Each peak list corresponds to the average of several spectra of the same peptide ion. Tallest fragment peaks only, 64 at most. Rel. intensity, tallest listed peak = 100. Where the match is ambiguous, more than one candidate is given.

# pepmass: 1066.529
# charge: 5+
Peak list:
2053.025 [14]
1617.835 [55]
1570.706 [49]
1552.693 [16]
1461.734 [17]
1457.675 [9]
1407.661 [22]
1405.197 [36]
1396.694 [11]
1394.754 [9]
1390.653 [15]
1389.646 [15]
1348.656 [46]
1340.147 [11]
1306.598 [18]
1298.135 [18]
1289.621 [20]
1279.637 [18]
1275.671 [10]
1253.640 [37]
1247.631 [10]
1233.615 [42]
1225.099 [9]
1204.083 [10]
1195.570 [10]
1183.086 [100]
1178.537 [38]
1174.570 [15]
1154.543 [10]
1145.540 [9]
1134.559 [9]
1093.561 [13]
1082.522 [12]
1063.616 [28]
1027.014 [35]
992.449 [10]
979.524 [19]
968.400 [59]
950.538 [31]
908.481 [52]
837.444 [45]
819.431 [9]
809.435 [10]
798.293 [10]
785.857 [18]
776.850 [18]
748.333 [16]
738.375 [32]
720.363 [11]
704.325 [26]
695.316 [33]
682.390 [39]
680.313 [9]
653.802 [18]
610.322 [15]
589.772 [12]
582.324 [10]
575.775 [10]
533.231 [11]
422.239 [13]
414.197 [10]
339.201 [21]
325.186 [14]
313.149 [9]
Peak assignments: 682.390: y6; 908.481: y8 +PE; 979.524: y9 +A; 1093.561: y10 +N; 1279.637: y11 +W; 1617.835: y14 +PIQ; 2053.025: y18; 1027.014: y18^2+; 1134.559: y20^2+ +SQ; 1183.086: y21^2+ +P; 1233.615: y22^2+ +T; 1298.135: y23^2+ +E; 1348.656: y24^2+ +T; 1405.197: y25^2+ +I; 1461.734: y26^2+ +I; 1253.640: y35^3+; 680.313: b6; 968.400: b8 +C[Carbamidomethyl]Q; 533.231: b9^2+ +P; 1178.537: b10 +L; 589.772: b10^2+; 1306.598: b11 +Q; 653.802: b11^2+; 704.325: b12^2+ +T; 1570.706: b13 +Y; 785.857: b13^2+; 992.449: b18^2+; 1154.543: b21^2+ +PVQ; 1204.083: b22^2+ +V; 1082.522: y19-NH3^2+; 1174.570: y21-NH3^2+; 1225.099: y22-NH3^2+; 1340.147: y24-NH3^2+; 1396.694: y25-NH3^2+; 1389.646: b12-H2O; 695.316: b12-H2O^2+; 1552.693: b13-H2O; 776.850: b13-H2O^2+; 1145.540: b21-H2O^2+; 1195.570: b22-NH3^2+; 313.149: internal-PSQ; 325.186: internal-PVQ; 339.201: internal-QPL; 414.197: internal-TPSQ; 1390.653: b12-H2O iso1
Match: GIGEWHC[Carbamidomethyl]QPLQTYPGTTGPVQVIITETPSQPNSHPIQWNAPEPSHITK (90%)
Mods: carbamidomethylation on C7
Elemental formula: C238H359N65O73S
Monoisotopic mass: 5327.6098 Da
Matched intensity: 77%
Species: Mus musculus
Stretches of unproven order: G1-H6, C7-Q8, P14-G18, P19-Q21, S29-Q30, P31-H34, P35-Q37, P41-E42, P43-K48

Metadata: The origin of the sample is Mus musculus. The spectra were recorded with HCD fragmentation.